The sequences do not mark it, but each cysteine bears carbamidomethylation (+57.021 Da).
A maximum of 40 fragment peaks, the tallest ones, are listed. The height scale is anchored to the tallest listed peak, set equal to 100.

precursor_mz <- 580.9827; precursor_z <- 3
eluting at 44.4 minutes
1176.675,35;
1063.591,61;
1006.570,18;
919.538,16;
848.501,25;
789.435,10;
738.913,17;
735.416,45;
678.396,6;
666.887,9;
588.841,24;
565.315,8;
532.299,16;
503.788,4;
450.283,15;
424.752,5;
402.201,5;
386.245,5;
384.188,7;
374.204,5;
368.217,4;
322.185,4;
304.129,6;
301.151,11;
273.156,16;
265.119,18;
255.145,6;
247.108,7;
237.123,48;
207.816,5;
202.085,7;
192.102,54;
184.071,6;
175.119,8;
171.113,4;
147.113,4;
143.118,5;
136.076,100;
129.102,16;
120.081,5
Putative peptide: YTGSGVLGSALGLDKFR
Probability correct: 0.99
Mods: none | Chemical formula: C78H125N21O24 | Share of listed intensity explained: 79% | Cleavages seen: 14 of 16 | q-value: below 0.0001 | Observed mass: 1739.926 Da | Order taken from the database: G3-S4, G5-V6
Peak assignments:
175.119  y1
322.185  y2
450.283  y3
565.315  y4
678.396  y5
735.416  y6
848.501  y7
424.752  y7++
919.538  y8
1006.570  y9
503.788  y9++
1063.591  y10
532.299  y10++
1176.675  y11
588.841  y11++
666.887  y13++
738.913  y15++
789.435  y16++
265.119  b2
247.108  b2-H2O
304.129  b3-H2O
237.123  a2
143.118  internal LG-CO
171.113  internal LG
301.151  internal GSGV
120.081  imm. F
136.076  imm. Y

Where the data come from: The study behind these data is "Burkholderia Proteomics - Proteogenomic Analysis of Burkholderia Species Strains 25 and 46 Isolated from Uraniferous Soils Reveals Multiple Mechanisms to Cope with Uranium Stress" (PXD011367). The analysed material came from Burkholderia sp. H5.7(2011). Recorded for this sample: strain: SRS-46; genome: SAMN08567954; material: cells; treatment: untreated (no uranium); dose: 0 µM uranium; time: 1 day; medium: 4 M medium with 0.04% yeast extract. Proteins were subjected to digestion with trypsin. Instrument of acquisition: Q Exactive.